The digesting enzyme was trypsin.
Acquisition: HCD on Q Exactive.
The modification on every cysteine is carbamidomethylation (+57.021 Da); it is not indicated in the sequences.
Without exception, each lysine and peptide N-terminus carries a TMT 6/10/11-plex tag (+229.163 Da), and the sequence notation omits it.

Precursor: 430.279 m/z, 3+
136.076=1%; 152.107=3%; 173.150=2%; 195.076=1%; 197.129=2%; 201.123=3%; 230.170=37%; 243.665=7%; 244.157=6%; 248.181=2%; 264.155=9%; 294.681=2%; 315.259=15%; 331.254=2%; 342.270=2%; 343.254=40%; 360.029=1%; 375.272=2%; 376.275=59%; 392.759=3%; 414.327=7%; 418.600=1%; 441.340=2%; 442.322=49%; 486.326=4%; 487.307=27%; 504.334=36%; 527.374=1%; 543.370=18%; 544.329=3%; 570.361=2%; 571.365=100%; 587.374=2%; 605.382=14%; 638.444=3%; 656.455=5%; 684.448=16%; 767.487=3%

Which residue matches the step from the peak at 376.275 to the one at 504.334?
A gap of 128.059 fits glutamine (Q), residue mass 128.059.

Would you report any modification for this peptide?
No modification to report.

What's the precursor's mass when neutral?
The value is 1287.815 Da, the product of (m/z − 1.00728) and 3.

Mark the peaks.
376.275 y1 +K, 504.334 y2 +Q, 605.382 y3 +T, 343.254 b1 +L, 442.322 b2 +V, 571.365 b3 +E, 684.448 b4 +L, 486.326 y2-H2O, 487.307 y2-NH3, 244.157 y2-NH3 2+, 587.374 y3-H2O, 294.681 y3-NH3 2+, 767.487 b5-H2O, 315.259 a1, 414.327 a2, 543.370 a3, 656.455 a4, 230.170 cleaved tag

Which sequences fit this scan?
LVELTQK
Match confidence: confident, 99%

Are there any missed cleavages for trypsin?
No, none.

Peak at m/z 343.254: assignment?
At m/z 343.254 the ion is b1, which denotes the first residue (L), charge 1+.

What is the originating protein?
Leucine-rich PPR motif-containing protein, mitochondrial (LRPPRC, P42704), residues 942 to 948 (not unique: other genes encoding it, 1).

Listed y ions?
y1, y2 and y3.